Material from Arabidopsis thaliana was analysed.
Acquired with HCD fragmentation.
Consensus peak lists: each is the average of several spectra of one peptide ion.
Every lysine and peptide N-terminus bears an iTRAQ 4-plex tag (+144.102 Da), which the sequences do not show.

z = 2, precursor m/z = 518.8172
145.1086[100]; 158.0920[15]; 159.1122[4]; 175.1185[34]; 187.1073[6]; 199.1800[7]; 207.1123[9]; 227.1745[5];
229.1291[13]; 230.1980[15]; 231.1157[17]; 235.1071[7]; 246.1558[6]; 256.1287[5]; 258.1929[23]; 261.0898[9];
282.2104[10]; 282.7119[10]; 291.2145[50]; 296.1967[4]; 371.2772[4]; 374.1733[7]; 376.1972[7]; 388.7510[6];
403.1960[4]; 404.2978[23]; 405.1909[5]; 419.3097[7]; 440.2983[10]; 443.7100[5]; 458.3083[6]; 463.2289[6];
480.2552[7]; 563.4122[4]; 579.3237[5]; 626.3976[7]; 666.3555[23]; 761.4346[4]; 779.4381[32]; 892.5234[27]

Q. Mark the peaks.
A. 145.11: intact tag, 158.09: y1-NH3, 175.12: y1, 229.13: y2-NH3, 230.20: a1, 246.16: y2, 258.19: b1, 371.28: b2, 376.20: y3-NH3, 440.30: b3-H2O, 458.31: b3, 463.23: y4-NH3, 480.26: y4, 579.32: y5, 626.40: b5-H2O, 666.36: y6, 761.43: y7-H2O, 779.44: y7

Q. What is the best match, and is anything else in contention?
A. IISVSFAR
Estimated confidence: 99%

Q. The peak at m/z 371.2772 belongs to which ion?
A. At m/z 371.2772: b2, corresponding to the first 2 residues (II), charge 1+.

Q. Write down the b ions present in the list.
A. b1, b2 and b3.

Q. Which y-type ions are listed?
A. y1, y2, y4, y5, y6 and y7.